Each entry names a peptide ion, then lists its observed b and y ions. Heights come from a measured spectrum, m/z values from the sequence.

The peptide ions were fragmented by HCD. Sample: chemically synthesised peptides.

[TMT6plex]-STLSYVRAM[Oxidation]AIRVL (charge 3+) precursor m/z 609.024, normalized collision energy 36
132.102	24	y1
231.170	21	y2
317.202	16	b1
387.271	15	y3
418.250	23	b2
500.355	24	y4
518.803	55	b7^2+
522.821	6	y9^2+
531.334	41	b3
554.322	10	b8^2+
604.353	100	y10^2+
618.366	90	b4
627.839	20	b9^2+
663.358	38	b10^2+
704.411	6	y12^2+
718.428	12	y6
719.900	16	b11^2+
754.935	8	y13^2+
781.429	74	b5
880.498	16	b6

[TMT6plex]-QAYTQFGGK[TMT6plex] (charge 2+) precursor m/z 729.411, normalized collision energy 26
358.229	100	b1
376.276	17	y1
429.266	65	b2
433.297	16	y2
490.319	68	y3
592.329	72	b3
637.387	54	y4
693.377	40	b4
765.446	39	y5
821.435	43	b5
866.493	77	y6
968.504	39	b6
1025.525	12	b7
1029.557	60	y7
1082.547	16	b8
1100.594	98	y8

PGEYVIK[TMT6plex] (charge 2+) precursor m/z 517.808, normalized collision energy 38
155.081	45	b2
284.124	73	b3
376.276	76	y1
447.187	30	b4
489.360	100	y2
546.256	5	b5
588.428	45	y3
751.492	22	y4
880.534	5	y5
937.556	15	y6

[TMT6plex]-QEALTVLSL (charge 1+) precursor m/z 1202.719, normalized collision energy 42
219.134	1	y2
358.229	51	b1
487.271	100	b2
558.308	76	b3
671.393	34	b4
772.440	16	b5
871.509	1	b6